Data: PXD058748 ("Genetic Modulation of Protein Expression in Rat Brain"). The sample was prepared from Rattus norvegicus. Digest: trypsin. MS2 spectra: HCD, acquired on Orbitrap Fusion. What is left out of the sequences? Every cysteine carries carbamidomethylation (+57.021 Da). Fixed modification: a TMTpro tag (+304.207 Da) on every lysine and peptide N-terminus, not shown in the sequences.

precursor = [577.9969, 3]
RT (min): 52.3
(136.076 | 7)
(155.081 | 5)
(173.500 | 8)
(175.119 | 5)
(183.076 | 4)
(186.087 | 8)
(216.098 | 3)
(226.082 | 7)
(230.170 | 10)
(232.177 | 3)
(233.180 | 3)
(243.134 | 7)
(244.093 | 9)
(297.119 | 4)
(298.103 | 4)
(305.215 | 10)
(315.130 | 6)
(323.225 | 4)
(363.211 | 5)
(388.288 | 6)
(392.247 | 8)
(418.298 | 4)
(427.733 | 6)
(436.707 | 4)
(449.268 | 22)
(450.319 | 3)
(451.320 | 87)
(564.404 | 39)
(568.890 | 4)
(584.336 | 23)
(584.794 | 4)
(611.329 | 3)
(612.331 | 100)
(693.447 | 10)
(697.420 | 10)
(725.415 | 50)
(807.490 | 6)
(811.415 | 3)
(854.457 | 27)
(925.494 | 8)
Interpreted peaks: 136.076 (imm Y), 186.087 (int AN), 216.098 (int NE-CO), 226.082 (int NE-H2O), 243.134 (int IE), 244.093 (int NE), 297.119 (int EAN-H2O), 305.215 (tag ion), 315.130 (int EAN), 392.247 (b1), 449.268 (b2), 451.320 (y1), 564.404 (y2), 584.336 (a3), 612.331 (b3), 693.447 (y3), 697.420 (a4), 725.415 (b4), 807.490 (y4), 854.457 (b5), 925.494 (b6)
Top candidate: SGYIEANELK
ID confidence: 99%
Modifications: only the fixed ones
Formula: C65[13C]14H128N14[15N]4O24
Calculated mass: 1730.9700 Da
Mass error: -0.6 ppm
Cleavages seen: 9 of 9
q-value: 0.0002
Protein match: Calretinin (Calb2, P47728)
Taxon: Rattus norvegicus
Measured neutral mass: 1730.969 Da